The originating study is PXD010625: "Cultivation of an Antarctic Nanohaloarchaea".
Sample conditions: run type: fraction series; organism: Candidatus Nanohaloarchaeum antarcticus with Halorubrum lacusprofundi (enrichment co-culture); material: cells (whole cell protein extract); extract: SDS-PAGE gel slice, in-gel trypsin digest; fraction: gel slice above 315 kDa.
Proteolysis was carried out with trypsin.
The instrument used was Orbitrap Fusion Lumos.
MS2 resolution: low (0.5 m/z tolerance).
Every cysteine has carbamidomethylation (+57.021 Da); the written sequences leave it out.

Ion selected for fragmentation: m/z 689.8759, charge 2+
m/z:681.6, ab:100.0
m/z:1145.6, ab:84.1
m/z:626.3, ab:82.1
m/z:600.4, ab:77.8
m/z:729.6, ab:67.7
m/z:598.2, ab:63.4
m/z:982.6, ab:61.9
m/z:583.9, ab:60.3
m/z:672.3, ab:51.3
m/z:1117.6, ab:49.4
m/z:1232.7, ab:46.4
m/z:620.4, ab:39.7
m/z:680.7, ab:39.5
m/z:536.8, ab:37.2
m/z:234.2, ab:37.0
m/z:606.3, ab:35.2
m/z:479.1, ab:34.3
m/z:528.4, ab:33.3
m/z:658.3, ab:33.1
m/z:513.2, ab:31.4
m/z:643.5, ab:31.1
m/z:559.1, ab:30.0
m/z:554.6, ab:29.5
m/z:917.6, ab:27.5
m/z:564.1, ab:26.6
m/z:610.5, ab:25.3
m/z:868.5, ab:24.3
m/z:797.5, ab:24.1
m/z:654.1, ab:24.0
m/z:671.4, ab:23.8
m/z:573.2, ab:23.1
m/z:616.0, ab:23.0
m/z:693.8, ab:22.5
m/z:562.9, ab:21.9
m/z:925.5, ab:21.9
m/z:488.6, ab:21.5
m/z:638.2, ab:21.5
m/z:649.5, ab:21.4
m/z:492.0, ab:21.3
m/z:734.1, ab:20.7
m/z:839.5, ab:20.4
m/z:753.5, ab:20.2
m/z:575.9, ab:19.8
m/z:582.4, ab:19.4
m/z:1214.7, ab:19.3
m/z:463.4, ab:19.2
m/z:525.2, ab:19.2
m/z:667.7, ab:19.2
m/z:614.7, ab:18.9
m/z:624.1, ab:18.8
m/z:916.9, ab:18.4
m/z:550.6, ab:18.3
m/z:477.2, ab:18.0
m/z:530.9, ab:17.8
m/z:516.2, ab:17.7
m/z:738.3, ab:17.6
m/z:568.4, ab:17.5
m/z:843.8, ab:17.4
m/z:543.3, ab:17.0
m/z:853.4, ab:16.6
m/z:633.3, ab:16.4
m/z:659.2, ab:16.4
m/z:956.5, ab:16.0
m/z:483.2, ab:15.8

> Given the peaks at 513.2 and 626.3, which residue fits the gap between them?
That is a gap of 113.1, so it matches leucine or isoleucine (L/I) (residue mass 113.1).

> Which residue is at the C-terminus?
The residue is lysine (K).

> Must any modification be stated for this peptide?
No.

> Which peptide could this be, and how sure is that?
RALATIGNAGGYSK
Reliability: very strong, 99%

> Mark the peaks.
b12 (1145.6); b6 (626.3); b11 (982.6); b13 (1232.7); precursor-H2O 2+ (680.7); y2 (234.2); b5 (513.2); b9 (868.5); b8 (797.5); b10 (925.5); b11 2+ (492.0); y8 (753.5); y6 (582.4); b13-H2O (1214.7); b10 2+ (463.4)